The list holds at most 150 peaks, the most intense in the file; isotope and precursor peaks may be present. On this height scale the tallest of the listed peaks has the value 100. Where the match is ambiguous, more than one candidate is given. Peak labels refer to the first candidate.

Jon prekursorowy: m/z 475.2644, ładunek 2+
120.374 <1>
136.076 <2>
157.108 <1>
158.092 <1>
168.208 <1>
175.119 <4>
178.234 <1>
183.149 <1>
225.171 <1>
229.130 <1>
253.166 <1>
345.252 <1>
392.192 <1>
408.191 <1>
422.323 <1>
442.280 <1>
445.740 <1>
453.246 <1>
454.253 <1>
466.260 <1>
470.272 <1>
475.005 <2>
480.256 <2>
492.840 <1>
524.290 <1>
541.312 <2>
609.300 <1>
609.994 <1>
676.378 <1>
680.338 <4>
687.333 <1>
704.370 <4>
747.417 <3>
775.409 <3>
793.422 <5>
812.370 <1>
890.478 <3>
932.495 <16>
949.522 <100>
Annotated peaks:
ion	m/z
y1 +R	175.119
y4 +AYA	480.256
y5 +E	609.300
y6 +A	680.338
y7 +L	793.422
b4	470.272
b5 +A	541.312
b6 +Y	704.370
b7 +A	775.409
y1-H2O	157.108
y1-NH3	158.092
y2-NH3	229.130
y3-NH3	392.192
b2-NH3	253.166
b4-NH3	453.246
b5-NH3	524.290
a4	442.280
a6	676.378
a7	747.417
parent-H2O++	466.260
parent	949.522
Y immonium	136.076
Best hit: RLAEAYAR
Probability: 99%
Mods: none; Elemental formula: C41H68N14O12; Error: +0.1 ppm; Backbone bonds with an ion: 7 of 7; Observed mass: 948.514 Da

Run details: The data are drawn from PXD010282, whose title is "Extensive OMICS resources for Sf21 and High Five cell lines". The study's record names Spodoptera frugiperda and Trichoplusia ni. Conditions of this sample: strain: High Five; material: cells; extract: tryptic peptides, high pH reversed-phase prefractionated; method: MaxQuant Andromeda peak list, HCD FTMS. Proteins were digested with trypsin. Charge deconvolution was applied to those fragments whose charge was readable.